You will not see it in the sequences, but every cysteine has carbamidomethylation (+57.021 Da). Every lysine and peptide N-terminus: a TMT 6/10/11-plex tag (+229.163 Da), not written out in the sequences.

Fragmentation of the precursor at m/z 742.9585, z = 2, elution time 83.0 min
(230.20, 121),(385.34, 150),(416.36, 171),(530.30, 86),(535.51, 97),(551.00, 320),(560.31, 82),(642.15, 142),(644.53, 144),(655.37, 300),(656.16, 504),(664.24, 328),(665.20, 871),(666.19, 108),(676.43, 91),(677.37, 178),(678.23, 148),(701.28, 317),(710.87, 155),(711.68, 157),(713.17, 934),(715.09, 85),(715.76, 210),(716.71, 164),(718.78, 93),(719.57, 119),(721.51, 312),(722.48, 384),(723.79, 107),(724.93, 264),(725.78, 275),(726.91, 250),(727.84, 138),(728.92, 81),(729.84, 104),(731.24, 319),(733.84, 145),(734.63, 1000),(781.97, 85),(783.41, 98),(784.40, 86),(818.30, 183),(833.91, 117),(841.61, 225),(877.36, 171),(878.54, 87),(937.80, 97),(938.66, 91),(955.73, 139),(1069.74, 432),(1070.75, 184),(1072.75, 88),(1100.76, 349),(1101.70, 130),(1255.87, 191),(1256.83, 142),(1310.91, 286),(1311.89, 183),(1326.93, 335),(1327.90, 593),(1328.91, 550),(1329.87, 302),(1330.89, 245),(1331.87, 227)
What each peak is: 385.34 -> y3, 416.36 -> b1, 530.30 -> b2, 535.51 -> y7 2+, 551.00 -> b5 2+, 644.53 -> b3, 656.16 -> b7 2+, 733.84 -> precursor-H2O 2+, 841.61 -> y5, 955.73 -> y6, 1069.74 -> y7, 1070.75 -> y7 isotope, 1100.76 -> b5, 1101.70 -> b5 isotope, 1310.91 -> b7, 1311.89 -> b7 isotope
Proposed peptide: WNNVKPIR (confidence 90%)
Modified residues: only the fixed ones
Monoisotopic mass: 1483.9029 Da
Mass error: -0.3 ppm
Intensity explained: 24%
Backbone bonds with an ion: 5 of 7
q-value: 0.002
Order not fixed by the main ion series: V4-K5, P6-I7

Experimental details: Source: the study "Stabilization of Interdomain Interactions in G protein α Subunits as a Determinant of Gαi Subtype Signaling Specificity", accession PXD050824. Taxonomy: Homo sapiens. The digestion used trypsin. Data were collected with CID fragmentation on Orbitrap Fusion. Fragments were measured at unit resolution, so match them within 0.5 m/z.